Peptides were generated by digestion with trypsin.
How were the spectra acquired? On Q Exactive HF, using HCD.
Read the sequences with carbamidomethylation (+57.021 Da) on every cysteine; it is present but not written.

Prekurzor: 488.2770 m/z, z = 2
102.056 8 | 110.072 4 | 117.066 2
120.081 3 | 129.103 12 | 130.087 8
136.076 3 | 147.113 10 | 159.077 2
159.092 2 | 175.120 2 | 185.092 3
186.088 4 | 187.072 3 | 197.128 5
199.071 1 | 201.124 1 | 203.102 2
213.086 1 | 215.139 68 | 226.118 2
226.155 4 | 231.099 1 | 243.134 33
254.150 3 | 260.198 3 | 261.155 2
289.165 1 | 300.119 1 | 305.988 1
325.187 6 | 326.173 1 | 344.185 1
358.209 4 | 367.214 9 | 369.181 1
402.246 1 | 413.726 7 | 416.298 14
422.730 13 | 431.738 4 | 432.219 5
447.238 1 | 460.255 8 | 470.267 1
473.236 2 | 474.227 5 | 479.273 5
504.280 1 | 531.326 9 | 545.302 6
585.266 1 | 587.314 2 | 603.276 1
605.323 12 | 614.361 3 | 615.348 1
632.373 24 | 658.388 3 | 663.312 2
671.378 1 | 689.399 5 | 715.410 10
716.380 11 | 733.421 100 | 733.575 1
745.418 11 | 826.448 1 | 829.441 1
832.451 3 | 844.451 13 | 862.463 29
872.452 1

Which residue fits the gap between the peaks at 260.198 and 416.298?
The gap is 156.100, which matches arginine (R), residue mass 156.101.

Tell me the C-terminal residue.
K (lysine).

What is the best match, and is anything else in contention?
- LETTDRIK	0.99

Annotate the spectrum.
147.113 y1 | 260.198 y2 | 416.298 y3 | 531.326 y4 | 632.373 y5 | 733.421 y6 | 367.214 y6^2 | 862.463 y7 | 431.738 y7^2 | 243.134 b2 | 344.185 b3 | 829.441 b7 | 129.103 y1-H2O | 130.087 y1-NH3 | 614.361 y5-H2O | 615.348 y5-NH3 | 715.410 y6-H2O | 358.209 y6-H2O^2 | 844.451 y7-H2O | 422.730 y7-H2O^2 | 326.173 b3-H2O | 215.139 a2 | 479.273 precursor-H2O^2 | 185.092 TT-H2O internal | 203.102 TT internal | 213.086 ET-H2O internal | 231.099 ET internal | 102.056 immonium E